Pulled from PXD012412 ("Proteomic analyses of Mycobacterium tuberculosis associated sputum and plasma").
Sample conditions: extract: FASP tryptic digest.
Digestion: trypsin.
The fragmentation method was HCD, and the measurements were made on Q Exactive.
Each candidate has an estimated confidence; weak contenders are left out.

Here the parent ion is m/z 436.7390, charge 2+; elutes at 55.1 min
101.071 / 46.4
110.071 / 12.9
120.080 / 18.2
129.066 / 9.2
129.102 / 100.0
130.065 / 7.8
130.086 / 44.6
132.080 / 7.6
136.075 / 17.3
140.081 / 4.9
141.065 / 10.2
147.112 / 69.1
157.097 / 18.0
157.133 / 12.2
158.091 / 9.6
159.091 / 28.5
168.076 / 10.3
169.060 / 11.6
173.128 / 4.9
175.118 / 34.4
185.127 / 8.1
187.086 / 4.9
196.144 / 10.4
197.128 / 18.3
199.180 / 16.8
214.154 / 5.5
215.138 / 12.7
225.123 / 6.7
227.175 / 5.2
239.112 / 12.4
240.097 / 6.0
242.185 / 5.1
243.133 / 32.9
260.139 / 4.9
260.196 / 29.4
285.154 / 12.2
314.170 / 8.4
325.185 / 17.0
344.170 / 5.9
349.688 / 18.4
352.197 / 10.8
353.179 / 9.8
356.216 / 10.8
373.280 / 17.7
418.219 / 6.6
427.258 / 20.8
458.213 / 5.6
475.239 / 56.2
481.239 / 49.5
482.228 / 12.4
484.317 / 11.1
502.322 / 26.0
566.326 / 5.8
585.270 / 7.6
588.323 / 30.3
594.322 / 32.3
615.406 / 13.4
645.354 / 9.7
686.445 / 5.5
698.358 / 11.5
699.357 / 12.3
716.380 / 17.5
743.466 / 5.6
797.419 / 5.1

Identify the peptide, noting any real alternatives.
GVQLGGWR (confidence 99%)

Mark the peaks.
a2 (129.102); y4 (475.239); imm(Q) (101.071); y1 (175.118); y5 (588.323); imm(W) (159.091); b2 (157.097); y6 (716.380); y6-NH3 (699.357); b3 (285.154); b7 (698.358); y1-NH3 (158.091); y3 (418.219); y2-NH3 (344.170); y4-NH3 (458.213)
Another precursor seems to contribute: QGALELIK, 2+, precursor 436.26. Ions: y1 (147.112); y2 (260.196); y3 (373.280); y4 (502.322); y5 (615.406); y6 (686.445); y7 (743.466)